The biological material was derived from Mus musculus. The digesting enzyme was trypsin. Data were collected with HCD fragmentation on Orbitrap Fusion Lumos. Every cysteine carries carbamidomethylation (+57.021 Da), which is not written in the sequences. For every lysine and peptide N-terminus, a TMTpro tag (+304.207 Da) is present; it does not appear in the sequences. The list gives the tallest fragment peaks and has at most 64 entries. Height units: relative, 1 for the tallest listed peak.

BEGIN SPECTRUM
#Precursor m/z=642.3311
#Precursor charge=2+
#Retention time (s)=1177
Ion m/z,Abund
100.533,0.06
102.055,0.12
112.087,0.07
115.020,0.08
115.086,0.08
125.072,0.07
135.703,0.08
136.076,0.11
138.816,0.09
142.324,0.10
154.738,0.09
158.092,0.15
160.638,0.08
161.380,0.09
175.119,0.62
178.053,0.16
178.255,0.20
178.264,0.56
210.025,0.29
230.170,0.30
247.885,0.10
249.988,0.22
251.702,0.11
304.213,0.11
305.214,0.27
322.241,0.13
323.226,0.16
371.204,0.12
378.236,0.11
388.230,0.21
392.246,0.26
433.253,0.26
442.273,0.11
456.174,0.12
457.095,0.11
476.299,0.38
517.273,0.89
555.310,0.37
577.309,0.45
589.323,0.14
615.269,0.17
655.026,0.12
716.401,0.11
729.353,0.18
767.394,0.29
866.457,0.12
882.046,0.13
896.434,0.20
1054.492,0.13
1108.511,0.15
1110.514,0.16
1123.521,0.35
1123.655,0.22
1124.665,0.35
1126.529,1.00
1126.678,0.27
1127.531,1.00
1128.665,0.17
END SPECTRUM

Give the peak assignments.
102.055 -> imm. E | 112.087 -> imm. R-NH3 | 136.076 -> imm. Y | 158.092 -> y1-NH3 | 175.119 -> y1 | 305.214 -> whole tag | 371.204 -> y3-NH3 | 388.230 -> y3 | 392.246 -> b1 | 456.174 -> int(PDEN) | 517.273 -> y4 | 555.310 -> b2 | 615.269 -> y5-NH3 | 729.353 -> y6 | 767.394 -> b4 | 896.434 -> b5

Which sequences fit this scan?
SYPDENVR (confidence 98%)

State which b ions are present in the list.
b1, b2, b4 and b5.

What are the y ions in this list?
y1, y3, y4 and y6.